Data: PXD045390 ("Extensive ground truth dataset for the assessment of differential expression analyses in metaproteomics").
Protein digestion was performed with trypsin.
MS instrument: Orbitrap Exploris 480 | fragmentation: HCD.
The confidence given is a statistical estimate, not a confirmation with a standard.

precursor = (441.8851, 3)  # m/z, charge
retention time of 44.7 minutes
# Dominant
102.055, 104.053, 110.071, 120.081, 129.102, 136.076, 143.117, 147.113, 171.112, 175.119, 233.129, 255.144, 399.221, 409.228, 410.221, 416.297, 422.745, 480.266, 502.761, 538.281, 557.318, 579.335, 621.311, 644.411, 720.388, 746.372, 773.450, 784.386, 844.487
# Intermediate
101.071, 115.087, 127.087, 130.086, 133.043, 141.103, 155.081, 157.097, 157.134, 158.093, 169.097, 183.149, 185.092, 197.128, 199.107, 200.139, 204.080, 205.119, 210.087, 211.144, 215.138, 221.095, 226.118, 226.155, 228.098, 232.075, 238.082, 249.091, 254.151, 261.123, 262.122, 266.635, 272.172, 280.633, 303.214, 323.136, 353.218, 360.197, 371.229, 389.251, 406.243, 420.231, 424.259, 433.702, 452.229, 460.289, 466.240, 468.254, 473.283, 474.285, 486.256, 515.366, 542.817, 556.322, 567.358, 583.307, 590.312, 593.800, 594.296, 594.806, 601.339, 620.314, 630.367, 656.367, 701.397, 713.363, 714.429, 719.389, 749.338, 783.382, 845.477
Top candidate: M[+15.9949]TAC[+57.0215]AEEVLKR [0.99]
Molecular formula: C53H94N16O19S2 | Intensity explained: 22% | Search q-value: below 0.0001 | Measured neutral mass: 1322.633 Da
Peak annotations: 102.06 -> immonium E | 104.05 -> immonium M | 133.04 -> immonium C(cam) | 158.09 -> y1-17 | 175.12 -> y1 | 185.09 -> b2-64 | 200.14 -> y3-17^2 | 221.10 -> a2 | 249.09 -> b2 | 303.21 -> y2 | 416.30 -> y3 | 422.75 -> y7^2 | 502.76 -> y8^2 | 515.37 -> y4 | 538.28 -> y9^2 | 644.41 -> y5 | 773.45 -> y6 | 844.49 -> y7
Probable co-eluting peptide: DKIEPYVAPHR (3+), giving 409.23 -> y3 | 480.27 -> y4 | 486.26 -> b4 | 579.34 -> y5 | 583.31 -> b5 | 746.37 -> b6